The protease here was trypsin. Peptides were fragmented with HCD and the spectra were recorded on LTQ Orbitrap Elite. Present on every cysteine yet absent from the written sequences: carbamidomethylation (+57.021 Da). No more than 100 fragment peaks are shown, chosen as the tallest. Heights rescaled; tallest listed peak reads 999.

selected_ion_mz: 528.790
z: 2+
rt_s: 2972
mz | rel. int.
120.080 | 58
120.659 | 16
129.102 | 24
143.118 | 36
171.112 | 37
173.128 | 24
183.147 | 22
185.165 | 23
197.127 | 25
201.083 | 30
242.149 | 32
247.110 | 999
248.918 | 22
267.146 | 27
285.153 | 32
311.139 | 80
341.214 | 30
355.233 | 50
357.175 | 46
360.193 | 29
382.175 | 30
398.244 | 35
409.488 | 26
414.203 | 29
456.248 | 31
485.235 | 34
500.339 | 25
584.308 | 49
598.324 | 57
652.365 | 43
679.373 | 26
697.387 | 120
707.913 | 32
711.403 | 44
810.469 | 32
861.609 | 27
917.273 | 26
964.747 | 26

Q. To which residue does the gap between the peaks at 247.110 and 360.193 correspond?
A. The two peaks differ by 113.083; this matches leucine or isoleucine (L/I), residue mass 113.084.

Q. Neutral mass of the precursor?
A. In daltons, 1055.565, from (m/z − 1.00728) × 2.

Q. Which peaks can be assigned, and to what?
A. 247.110: y2, 360.193: y3, 171.112: b2, 357.175: b4, 456.248: b5, 584.308: b6, 697.387: b7, 810.469: b8, 679.373: b7-H2O, 143.118: a2, 242.149: internal-QL, 285.153: internal-GVQ, 341.214: internal-VQL, 355.233: internal-QLL

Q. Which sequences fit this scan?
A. VAEGVQLLPM (near certain)

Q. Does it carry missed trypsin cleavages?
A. Zero.

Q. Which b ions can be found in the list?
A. b2, b4, b5, b6, b7 and b8.